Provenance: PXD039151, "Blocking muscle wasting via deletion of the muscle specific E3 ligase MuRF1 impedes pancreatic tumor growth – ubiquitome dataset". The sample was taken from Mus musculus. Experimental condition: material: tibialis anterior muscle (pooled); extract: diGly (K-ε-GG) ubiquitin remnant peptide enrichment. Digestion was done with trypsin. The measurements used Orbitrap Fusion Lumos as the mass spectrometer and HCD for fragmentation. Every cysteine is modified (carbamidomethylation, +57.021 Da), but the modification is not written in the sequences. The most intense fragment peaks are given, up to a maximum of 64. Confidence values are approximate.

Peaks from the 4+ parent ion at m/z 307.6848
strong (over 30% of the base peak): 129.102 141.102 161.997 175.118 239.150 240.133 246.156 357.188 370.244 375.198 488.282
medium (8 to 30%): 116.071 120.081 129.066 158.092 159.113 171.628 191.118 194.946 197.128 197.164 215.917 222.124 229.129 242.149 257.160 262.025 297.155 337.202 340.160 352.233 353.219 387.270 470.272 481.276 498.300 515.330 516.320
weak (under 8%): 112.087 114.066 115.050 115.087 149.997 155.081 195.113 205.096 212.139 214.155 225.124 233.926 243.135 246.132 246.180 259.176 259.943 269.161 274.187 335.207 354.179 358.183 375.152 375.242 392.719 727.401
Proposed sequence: KQIQK(gg)LEAR 50% / KQLQK(gg)LEAR 50%
Leucine and isoleucine cannot be told apart here.
Neutral mass: 1226.710 Da
Peak labels for the leading candidate: 175.118 [y1]; 246.156 [y2]; 375.198 [y3]; 488.282 [y4]; 257.160 [b2]; 370.244 [b3]; 498.300 [b4]; 158.092 [y1-NH3]; 229.129 [y2-NH3]; 357.188 [y3-H2O]; 470.272 [y4-H2O]; 239.150 [b2-H2O]; 240.133 [b2-NH3]; 352.233 [b3-H2O]; 353.219 [b3-NH3]; 481.276 [b4-NH3]; 214.155 [internal-QI-CO]; 225.124 [internal-LE-H2O]; 242.149 [internal-QI]; 243.135 [internal-LE]; 112.087 [Imm-R-NH3]